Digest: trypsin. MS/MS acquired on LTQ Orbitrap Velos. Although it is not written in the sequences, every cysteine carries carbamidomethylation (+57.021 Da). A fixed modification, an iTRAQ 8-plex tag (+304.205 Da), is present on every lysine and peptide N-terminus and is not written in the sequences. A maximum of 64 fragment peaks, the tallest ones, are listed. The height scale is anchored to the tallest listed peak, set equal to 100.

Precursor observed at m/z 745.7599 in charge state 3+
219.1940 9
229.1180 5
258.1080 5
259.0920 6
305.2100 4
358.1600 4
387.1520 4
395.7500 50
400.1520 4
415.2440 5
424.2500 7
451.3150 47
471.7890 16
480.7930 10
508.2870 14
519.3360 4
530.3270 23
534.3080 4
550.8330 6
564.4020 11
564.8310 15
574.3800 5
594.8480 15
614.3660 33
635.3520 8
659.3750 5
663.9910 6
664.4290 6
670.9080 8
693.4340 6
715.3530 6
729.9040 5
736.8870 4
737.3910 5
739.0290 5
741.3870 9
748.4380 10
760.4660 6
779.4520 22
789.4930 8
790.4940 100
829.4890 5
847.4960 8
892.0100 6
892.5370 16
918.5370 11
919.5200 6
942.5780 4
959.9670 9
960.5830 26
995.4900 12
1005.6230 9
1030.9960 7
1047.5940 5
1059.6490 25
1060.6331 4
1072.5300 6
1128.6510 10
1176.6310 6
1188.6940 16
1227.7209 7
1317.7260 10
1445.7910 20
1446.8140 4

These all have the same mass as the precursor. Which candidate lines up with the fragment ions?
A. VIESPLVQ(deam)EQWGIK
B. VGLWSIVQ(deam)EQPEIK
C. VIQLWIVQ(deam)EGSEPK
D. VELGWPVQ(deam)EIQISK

B, which is VGLWSIVQ(deam)EQPEIK. b and y ions that find a matching peak: 2 for A, 15 for B, 1 for C and 1 for D.

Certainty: 99%
Assigned peaks:
m/z 229.1180: internal-VQ(deam)
m/z 258.1080: internal-EQ
m/z 259.0920: internal-Q(deam)E
m/z 305.2100: intact tag
m/z 358.1600: internal-VQ(deam)E
m/z 387.1520: internal-Q(deam)EQ
m/z 395.7500: y4++
m/z 451.3150: y1
m/z 564.4020: y2
m/z 574.3800: b3
m/z 693.4340: y3
m/z 729.9040: y10-NH3++
m/z 760.4660: b4
m/z 790.4940: y4
m/z 829.4890: b5-H2O
m/z 847.4960: b5
m/z 942.5780: b6-H2O
m/z 960.5830: b6
m/z 1047.5940: y6
m/z 1059.6490: b7
m/z 1176.6310: y7
m/z 1188.6940: b8
m/z 1317.7260: b9
m/z 1445.7910: b10